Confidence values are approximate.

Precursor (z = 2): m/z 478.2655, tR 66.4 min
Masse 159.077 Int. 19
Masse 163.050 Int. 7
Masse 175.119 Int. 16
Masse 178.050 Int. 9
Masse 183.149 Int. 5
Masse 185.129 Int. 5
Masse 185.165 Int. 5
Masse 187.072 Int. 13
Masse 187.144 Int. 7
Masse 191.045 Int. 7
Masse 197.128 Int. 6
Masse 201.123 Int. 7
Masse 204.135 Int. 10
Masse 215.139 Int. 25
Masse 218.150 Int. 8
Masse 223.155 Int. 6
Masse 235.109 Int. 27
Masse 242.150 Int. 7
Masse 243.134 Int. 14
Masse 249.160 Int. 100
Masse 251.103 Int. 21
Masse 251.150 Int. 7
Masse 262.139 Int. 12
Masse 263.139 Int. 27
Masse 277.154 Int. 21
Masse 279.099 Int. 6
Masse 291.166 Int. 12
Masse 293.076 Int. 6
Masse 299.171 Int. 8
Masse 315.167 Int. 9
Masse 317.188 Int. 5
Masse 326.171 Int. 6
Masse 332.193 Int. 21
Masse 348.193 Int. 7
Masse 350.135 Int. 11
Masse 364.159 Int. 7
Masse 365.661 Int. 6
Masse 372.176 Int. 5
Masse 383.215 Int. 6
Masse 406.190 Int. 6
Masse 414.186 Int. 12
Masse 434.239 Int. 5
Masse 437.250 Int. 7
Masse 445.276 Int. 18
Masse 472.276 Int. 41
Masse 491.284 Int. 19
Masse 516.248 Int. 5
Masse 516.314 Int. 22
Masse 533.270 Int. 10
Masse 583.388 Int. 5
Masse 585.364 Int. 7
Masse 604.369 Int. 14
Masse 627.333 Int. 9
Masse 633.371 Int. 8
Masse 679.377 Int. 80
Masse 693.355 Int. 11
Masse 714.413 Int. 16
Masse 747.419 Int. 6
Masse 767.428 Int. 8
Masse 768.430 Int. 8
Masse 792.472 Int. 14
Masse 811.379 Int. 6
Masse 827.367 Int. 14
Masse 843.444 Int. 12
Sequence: YLYALNAK
Reliability: near certain
Modified residues: none
Formula: C46H70N10O12
Calculated monoisotopic mass: 954.5175 Da
Mass error: -1.1 ppm
Intensity explained: 35%
Cleavages seen: 5 of 7
Organism: Aquifex aeolicus
Residues the ladder does not order: Y1-L2, A7-K8
Fragment annotation: 218.150 is y2, 332.193 is y3, 445.276 is y4, 516.314 is y5, 679.377 is y6, 277.154 is b2, 201.123 is y2-NH3, 315.167 is y3-NH3, 249.160 is a2, 299.171 is internal-ALN, 348.193 is internal-LYA

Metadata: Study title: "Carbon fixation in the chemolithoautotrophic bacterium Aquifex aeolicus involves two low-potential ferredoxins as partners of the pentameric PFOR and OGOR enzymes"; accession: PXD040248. Source species: Aquifex aeolicus. Experimental condition: strain: VF5; material: cells; medium: SME mineral medium with thiosulfate under H2/CO2; time: late exponential phase; extract: total protein extract (5% SDS), S-Trap digestion. Protease used: trypsin. Instrument: Q Exactive, HCD.